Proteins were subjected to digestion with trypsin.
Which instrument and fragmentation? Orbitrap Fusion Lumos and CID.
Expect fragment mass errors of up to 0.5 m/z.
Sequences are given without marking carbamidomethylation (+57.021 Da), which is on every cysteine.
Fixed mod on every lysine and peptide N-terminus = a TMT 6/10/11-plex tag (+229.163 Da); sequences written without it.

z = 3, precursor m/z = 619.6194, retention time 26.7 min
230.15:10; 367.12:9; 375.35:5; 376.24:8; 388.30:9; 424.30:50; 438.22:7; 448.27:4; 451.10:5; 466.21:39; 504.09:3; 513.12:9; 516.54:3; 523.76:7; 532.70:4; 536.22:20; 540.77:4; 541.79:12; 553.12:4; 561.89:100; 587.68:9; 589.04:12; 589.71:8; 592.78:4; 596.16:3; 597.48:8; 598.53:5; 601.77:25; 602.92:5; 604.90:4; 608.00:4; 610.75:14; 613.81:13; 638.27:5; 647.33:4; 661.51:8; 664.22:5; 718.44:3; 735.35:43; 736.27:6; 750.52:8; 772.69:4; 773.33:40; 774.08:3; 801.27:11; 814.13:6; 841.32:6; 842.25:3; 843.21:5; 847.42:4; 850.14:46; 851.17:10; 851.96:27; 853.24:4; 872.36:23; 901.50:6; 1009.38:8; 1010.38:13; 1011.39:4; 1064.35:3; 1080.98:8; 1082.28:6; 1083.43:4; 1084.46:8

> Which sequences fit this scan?
GRECDCDAQCK
Confidence in the match: near certain

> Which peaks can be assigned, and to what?
b4++	367.12
y1+	376.24
b5++	424.30
y2+	536.22
b7++	561.89
b8++	597.48
precursor-H2O+++	613.81
y3-NH3+	647.33
b9++	661.51
y3+	664.22
y4+	735.35
y4+ iso1	736.27
b5+	847.42
y5+	850.14
y5+ iso1	851.17
y6+	1010.38
y6+ iso1	1011.39

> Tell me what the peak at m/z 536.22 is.
The m/z 536.22 peak is y2+, meaning the last 2 residues (CK), charge 1+.

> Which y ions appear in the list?
y1, y2, y3, y4, y5 and y6.